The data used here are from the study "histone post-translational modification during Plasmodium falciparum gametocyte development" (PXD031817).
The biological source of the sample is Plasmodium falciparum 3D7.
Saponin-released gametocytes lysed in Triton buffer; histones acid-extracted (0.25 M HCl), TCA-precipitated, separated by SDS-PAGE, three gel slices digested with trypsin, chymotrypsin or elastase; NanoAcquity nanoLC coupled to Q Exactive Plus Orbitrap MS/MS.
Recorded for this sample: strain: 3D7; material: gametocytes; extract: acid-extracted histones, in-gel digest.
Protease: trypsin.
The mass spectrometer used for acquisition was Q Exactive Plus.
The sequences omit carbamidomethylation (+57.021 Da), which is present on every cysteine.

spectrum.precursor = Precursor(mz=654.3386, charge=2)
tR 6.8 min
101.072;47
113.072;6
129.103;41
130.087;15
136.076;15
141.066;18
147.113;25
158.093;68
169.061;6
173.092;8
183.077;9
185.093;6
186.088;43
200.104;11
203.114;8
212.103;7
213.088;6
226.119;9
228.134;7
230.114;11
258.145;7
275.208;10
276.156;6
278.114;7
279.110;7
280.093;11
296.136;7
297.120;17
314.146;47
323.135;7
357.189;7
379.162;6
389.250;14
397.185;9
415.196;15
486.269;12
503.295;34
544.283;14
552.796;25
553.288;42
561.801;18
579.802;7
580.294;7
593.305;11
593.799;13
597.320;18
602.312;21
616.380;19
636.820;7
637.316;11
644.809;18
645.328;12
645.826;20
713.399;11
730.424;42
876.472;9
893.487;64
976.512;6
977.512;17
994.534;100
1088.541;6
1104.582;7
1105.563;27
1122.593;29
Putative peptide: NAQTYNINNKK - 99%
Formula: C55H90N18O19
Monoisotopic mass: 1306.6630 Da
Precursor error: -0.2 ppm
Explained intensity: 79%
Bonds covered: 10 of 10
Species: Plasmodium falciparum
Neutral mass: 1306.663 Da
Peak identities: imm. Q at 101.072; y1-H2O at 129.103; y1-NH3 at 130.087; imm. Y at 136.076; y1 at 147.113; a2 at 158.093; b2-NH3 at 169.061; b2 at 186.088; int. AQ at 200.104; int. QT-H2O at 212.103; int. NI at 228.134; int. QT at 230.114; y2 at 275.208; int. YN at 278.114; b3-H2O at 296.136; b3-NH3 at 297.120; b3 at 314.146; int. NNK at 357.189; int. TYN at 379.162; y3 at 389.250; b4-H2O at 397.185; b4 at 415.196; y4-NH3 at 486.269; y4 at 503.295; y9-H2O^2 at 552.796; y9-NH3^2 at 553.288; y9^2 at 561.801; y10^2 at 597.320; y5 at 616.380; p-NH3^2 at 645.826; y6-NH3 at 713.399; y6 at 730.424; y7 at 893.487; y8-NH3 at 977.512; y8 at 994.534; y9-H2O at 1104.582; y9-NH3 at 1105.563; y9 at 1122.593